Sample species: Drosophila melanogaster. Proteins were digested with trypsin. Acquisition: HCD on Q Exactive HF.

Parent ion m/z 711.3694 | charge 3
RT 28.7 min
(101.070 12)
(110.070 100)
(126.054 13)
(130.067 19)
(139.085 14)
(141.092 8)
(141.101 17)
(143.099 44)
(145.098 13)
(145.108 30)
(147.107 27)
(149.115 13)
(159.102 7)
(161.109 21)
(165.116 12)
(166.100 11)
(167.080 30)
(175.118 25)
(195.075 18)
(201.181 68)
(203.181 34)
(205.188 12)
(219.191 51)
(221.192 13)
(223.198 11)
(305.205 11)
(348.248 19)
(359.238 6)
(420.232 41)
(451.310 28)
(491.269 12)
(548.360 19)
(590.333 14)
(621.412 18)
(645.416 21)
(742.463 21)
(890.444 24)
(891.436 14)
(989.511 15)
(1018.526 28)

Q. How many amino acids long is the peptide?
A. 14 residues in total.

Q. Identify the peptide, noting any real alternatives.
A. [iTRAQ8plex]-DAVGQDVHPS[Phospho]PPPK[iTRAQ8plex]
Probability correct: 0.99

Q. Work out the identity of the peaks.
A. 101.07 (immonium Q) | 110.07 (immonium H) | 305.21 (whole tag) | 420.23 (b1) | 451.31 (y1) | 491.27 (b2) | 548.36 (y2) | 590.33 (b3) | 645.42 (y3) | 742.46 (y4) | 890.44 (b6) | 891.44 (y5-18) | 989.51 (b7)